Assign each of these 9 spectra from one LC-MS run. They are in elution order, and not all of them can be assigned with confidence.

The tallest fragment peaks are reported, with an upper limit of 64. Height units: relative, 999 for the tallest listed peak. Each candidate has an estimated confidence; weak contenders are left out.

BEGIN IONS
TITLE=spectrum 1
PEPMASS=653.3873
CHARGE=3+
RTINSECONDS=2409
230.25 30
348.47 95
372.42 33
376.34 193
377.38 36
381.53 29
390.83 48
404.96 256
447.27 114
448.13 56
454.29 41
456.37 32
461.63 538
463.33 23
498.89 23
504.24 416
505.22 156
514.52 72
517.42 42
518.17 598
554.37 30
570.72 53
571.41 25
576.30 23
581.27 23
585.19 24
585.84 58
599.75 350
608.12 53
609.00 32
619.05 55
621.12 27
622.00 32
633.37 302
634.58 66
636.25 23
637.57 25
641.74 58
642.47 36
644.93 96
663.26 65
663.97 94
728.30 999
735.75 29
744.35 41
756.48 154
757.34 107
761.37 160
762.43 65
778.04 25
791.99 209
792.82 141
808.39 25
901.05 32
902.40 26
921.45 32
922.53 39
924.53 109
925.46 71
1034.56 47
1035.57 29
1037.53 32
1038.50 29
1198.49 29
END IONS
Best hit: (+229.16)-TLHNLLLYQEGAK(+229.16)
Certainty: very strong, 99%
Modifications: a TMT 6/10/11-plex tag on the N-terminus and a TMT 6/10/11-plex tag on K13; Calculated mass: 1957.1402 Da; Explained intensity: 74%; Bond coverage: 10 of 12
Fragment annotation:
ion	m/z
y1	376.34
y2	447.27
y3	504.24
y4	633.37
y5	761.37
y6	924.53
y7	1037.53
b3	581.27
b4++	348.47
b5	808.39
b5++	404.96
b6	921.45
b6++	461.63
b7	1034.56
b7++	518.17
b8++	599.75
b10++	728.30
b11++	756.48
b12++	791.99
y5-NH3	744.35
y1 isotope	377.38
y3 isotope	505.22
y5 isotope	762.43
y6 isotope	925.46
b7 isotope	1035.57

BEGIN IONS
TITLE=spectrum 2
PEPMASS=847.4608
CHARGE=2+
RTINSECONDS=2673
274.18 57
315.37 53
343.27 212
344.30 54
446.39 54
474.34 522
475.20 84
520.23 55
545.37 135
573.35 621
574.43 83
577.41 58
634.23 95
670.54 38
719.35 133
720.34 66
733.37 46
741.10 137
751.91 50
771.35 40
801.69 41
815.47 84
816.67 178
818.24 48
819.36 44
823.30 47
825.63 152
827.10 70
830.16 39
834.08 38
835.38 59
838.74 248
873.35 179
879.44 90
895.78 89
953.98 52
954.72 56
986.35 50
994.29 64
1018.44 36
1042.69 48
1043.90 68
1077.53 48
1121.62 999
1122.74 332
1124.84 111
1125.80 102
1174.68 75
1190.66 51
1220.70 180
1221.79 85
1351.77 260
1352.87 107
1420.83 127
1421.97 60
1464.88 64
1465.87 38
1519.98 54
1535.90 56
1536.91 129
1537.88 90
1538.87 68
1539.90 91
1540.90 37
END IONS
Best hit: (+229.16)-LMVPTSQGFTEVR
Certainty: very strong, 99%
Modifications: a TMT 6/10/11-plex tag on the N-terminus; Calculated mass: 1692.9072 Da; Explained intensity: 58%; Bond coverage: 7 of 12
Fragment annotation:
ion	m/z
y2	274.18
y10	1121.62
y11	1220.70
y12	1351.77
b1	343.27
b2	474.34
b3	573.35
b4	670.54
b9	1190.66
b11	1420.83
b12	1519.98
a1	315.37
a2	446.39
a3	545.37
p-H2O++	838.74
b2 isotope	475.20
b3 isotope	574.43
y10 isotope	1122.74
y11 isotope	1221.79
y12 isotope	1352.87
b11 isotope	1421.97

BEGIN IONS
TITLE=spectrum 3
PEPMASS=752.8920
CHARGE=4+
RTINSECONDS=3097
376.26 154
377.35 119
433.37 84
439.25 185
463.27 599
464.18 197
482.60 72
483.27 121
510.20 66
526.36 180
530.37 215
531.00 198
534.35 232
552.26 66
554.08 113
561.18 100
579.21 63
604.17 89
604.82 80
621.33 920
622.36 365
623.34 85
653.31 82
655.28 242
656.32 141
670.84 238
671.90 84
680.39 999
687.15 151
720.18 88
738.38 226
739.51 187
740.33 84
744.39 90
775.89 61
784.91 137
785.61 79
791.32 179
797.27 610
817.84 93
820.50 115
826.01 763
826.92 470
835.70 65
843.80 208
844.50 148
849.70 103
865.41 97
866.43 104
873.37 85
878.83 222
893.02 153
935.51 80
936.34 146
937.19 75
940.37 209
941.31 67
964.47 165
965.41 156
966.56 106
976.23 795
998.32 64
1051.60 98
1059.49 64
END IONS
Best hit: (+229.16)-PGVATPLVSSSDYMPM(+15.99)APQNVSASK(+229.16)
Certainty: weak, 60%
Runners-up: (+229.16)-PGVATPLVSSSDYM(+15.99)PMAPQNVSASK(+229.16) - very weak, 35%
Localization is not certain.
Fragment annotation (first sequence):
ion	m/z
y1	376.26
y2	463.27
y3	534.35
y4	621.33
y8	1059.49
y8++	530.37
b3	483.27
b5	655.28
b7	865.41
b8	964.47
b9	1051.60
b12++	670.84
b14++	817.84
b15++	866.43
a4 or b9++	526.36
y2 isotope	464.18
y4 isotope	622.36

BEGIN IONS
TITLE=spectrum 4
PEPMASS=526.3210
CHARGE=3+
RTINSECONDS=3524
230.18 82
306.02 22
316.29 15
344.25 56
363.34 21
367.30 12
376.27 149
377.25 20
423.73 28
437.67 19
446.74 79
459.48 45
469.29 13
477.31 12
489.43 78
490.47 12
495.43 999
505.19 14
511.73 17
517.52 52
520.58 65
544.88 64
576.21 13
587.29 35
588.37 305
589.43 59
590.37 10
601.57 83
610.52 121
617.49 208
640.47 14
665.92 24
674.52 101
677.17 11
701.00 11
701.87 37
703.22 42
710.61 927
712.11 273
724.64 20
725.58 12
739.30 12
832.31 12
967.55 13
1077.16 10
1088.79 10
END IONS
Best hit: unassigned

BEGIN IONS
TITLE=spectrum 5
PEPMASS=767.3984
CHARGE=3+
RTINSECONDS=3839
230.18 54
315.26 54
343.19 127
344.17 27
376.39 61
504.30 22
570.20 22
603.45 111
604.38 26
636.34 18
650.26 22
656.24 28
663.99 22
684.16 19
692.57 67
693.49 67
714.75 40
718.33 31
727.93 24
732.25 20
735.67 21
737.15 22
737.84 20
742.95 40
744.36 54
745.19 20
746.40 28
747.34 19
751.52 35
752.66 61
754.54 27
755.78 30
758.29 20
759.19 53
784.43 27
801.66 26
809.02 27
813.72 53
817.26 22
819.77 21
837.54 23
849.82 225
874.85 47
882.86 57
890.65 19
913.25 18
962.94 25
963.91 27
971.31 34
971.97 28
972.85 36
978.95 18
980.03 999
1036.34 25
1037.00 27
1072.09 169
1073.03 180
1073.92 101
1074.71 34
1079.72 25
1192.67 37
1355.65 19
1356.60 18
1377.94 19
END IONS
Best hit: (+229.16)-LPLMEC(+57.02)VQMTQDVQK(+229.16), carrying a sodium ion in place of a proton (+21.982 Da) at an undetermined site
Certainty: strong, 90%
Fragment annotation:
ion	m/z
y1	376.39
y2	504.30
y3	603.45
y10++	744.36
y11++	809.02
b1	343.19
b5	813.72
b12++	849.82
a1	315.26
y3 isotope	604.38

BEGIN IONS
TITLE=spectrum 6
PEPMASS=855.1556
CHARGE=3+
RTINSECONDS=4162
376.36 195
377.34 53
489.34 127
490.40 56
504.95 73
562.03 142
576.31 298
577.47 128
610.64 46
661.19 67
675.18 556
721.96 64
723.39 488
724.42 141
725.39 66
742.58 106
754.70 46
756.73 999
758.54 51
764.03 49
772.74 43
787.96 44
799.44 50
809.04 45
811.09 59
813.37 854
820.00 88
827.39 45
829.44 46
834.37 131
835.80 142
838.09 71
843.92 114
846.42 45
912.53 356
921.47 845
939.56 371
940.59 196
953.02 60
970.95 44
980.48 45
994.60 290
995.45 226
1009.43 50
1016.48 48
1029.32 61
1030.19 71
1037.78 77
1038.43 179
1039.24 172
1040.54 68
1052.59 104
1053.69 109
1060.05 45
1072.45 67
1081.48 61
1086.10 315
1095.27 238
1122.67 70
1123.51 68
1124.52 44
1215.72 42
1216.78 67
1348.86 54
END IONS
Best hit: (+229.16)-IRPIVAENPEYLSEFSLK(+229.16)
Certainty: very strong, 99%
Modifications: a TMT 6/10/11-plex tag on the N-terminus and a TMT 6/10/11-plex tag on K18; Calculated mass: 2562.4463 Da; Explained intensity: 63%; Bond coverage: 10 of 17
Fragment annotation:
ion	m/z
y1	376.36
y2	489.34
y3	576.31
y4	723.39
y6	939.56
y7	1052.59
y8	1215.72
b7++	504.95
b8	1122.67
b8++	562.03
b9++	610.64
b10	1348.86
b10++	675.18
b11++	756.73
b12++	813.37
b14++	921.47
b15++	994.60
b16++	1038.43
y1 isotope	377.34
y2 isotope	490.40
y3 isotope	577.47
y4 isotope	724.42
y6 isotope	940.59

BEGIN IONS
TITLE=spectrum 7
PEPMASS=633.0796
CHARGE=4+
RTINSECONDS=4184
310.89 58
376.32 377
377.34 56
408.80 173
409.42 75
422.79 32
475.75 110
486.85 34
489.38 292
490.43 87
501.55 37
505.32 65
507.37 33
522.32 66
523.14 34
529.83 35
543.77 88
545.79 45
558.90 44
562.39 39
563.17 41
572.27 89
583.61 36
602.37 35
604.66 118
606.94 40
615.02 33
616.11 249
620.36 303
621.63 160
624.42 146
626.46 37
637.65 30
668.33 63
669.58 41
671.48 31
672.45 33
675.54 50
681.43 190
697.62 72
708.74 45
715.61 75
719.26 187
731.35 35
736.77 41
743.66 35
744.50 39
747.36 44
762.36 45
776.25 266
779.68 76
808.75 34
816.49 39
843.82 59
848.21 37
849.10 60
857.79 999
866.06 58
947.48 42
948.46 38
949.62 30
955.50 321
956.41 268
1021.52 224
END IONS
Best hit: no confident match

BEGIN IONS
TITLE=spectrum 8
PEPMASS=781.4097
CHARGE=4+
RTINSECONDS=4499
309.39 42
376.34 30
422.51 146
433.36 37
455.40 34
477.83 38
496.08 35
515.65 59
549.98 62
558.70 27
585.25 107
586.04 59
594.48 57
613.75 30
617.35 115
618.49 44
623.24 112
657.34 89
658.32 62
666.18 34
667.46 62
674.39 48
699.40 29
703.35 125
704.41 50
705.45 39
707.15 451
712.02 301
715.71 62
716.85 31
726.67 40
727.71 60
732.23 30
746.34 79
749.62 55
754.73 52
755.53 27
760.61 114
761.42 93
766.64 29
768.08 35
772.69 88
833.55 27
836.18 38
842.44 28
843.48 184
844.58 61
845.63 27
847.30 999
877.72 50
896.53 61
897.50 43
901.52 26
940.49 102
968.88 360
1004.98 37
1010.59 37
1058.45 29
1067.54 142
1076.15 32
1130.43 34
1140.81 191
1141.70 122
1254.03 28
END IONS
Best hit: (+229.16)-VVGSMPTAGSAGSVPENLNLFPEPGSK(+229.16) plus a sodium ion in place of a proton (+21.982 Da), site not determined
Certainty: strong, 90%
Fragment annotation:
ion	m/z
y1	376.34
y4	617.35
y5	746.34
y6	843.48
y6++	422.51
y13++	847.30
y14++	896.53
y15++	940.49
y16++	968.88
y19++	1076.15
b5	703.35
b7	901.52
b19++	1010.59
b21++	1140.81
b13-H2O++	657.34
b14-H2O++	707.15
y4 isotope	618.49
b5 isotope	704.41
y6 isotope	844.58

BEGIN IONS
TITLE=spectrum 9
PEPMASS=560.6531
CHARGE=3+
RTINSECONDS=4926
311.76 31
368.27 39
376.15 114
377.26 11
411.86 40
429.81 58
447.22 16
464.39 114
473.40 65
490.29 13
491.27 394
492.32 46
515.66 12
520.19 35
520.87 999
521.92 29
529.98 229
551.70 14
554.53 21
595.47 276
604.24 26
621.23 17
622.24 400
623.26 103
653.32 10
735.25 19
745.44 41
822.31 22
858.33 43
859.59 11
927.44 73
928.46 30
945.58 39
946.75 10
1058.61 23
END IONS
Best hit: (+229.16)-MLGDVLSIMDK(+229.16)
Certainty: very strong, 99%
Modifications: a TMT 6/10/11-plex tag on the N-terminus and a TMT 6/10/11-plex tag on K11; Calculated mass: 1678.9403 Da; Explained intensity: 92%; Bond coverage: 6 of 10
Fragment annotation:
ion	m/z
y1	376.15
y2	491.27
y3	622.24
y3++	311.76
y4++	368.27
y5	822.31
y5++	411.86
b5	745.44
b6	858.33
b6++	429.81
b7	945.58
b8	1058.61
b8++	529.98
b9++	595.47
b7-H2O	927.44
b7-H2O++	464.39
b8-H2O++	520.87
y1 isotope	377.26
y2 isotope	492.32
y3 isotope	623.26
b7-H2O isotope	928.46
b7 isotope	946.75

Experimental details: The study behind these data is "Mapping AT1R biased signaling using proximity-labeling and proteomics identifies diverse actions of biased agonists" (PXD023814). In terms of species, the sample is from Homo sapiens. The sample: material: cells (streptavidin-enriched proximity-labeled proteins); genotype: doxycycline-inducible AT1R-APEX overexpression; extract: biotin-streptavidin enrichment; method: TMT multiplexed labeling, Orbitrap. For digestion, trypsin was used. Method used for fragmentation: CID. Fragment tolerance: 0.5 m/z.